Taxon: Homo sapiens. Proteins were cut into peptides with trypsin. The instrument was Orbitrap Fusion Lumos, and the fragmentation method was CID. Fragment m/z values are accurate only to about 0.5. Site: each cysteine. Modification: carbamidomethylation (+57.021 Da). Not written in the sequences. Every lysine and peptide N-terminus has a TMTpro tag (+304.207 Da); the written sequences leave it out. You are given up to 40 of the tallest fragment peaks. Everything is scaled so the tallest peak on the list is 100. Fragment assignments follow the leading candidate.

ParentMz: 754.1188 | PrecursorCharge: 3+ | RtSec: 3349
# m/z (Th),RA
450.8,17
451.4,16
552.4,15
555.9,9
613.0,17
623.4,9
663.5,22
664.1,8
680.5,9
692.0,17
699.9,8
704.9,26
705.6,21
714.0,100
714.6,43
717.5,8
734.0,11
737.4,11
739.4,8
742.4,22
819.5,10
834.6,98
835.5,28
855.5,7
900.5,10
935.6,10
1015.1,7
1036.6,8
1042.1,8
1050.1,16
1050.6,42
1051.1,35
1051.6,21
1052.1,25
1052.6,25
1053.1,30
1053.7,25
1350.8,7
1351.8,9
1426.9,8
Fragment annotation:
y1: 451.4
y2: 552.4
y3: 623.4
y4: 737.4
y5: 834.6
y6: 935.6
y7: 1036.6
b2: 900.5
b2++: 450.8
b4++: 555.9
b5++: 613.0
b6++: 663.5
b7: 1426.9
b7++: 714.0
b9++: 819.5
b7-H2O++: 704.9
y5 isotope: 835.5
Best candidate: YKPLNTTPNATK
Certainty: secure, 99%
Modifications: only the fixed ones; Theoretical neutral mass: 2259.3409 Da; Share of listed intensity explained: 50%; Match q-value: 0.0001; Protein match: Serine/threonine-protein phosphatase 1 regulatory subunit 10 (PPP1R10, Q96QC0); Location: 263-274; Organism: Homo sapiens; Order not fixed by the main ion series: Y1-K2, P3-L4